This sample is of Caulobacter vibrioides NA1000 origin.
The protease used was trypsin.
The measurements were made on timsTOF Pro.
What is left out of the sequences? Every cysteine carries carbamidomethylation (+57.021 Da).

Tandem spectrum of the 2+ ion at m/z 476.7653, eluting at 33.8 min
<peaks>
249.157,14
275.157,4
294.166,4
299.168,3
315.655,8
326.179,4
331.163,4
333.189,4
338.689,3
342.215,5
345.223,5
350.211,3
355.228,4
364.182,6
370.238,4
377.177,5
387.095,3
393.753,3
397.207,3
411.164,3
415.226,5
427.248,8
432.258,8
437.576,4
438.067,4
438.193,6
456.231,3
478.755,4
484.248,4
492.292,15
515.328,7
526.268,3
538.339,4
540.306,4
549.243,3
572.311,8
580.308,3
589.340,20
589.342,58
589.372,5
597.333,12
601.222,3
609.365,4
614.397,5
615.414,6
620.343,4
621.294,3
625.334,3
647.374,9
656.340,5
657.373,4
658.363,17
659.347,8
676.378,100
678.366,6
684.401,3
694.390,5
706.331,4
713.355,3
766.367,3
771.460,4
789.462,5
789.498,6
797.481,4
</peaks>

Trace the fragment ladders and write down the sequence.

Precursor: m/z 476.7653; charge: 2+; neutral mass: 951.516 Da.

We read the y series from the C-terminus, starting from water plus a proton (19.018):
y? 345.223: +326.205 = a gap (residues unknown)
y? 492.292: +147.069 = F
y? 589.342: +97.050 = P
y? 676.378: +87.036 = S
y? 789.462: +113.084 = L/I
Delta mass, final y ion to intact peptide (MH+): 163.06 = Y

These steps get as far as YLSPF<326.205>, leaving the gaps open. Leu and Ile weigh the same, so both are written L.

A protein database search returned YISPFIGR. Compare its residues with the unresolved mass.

The gap of 326.205 is IGR, calculated 326.207.
Whole peptide: calculated 951.518 Da, measured 951.516.

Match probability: 99%
Annotation: 345.223 -> y3, 492.292 -> y4, 589.342 -> y5, 676.378 -> y6, 338.689 -> y6^2, 789.462 -> y7, 364.182 -> b3, 572.311 -> y5-NH3, 658.363 -> y6-H2O, 659.347 -> y6-NH3, 771.460 -> y7-H2O, 249.157 -> a2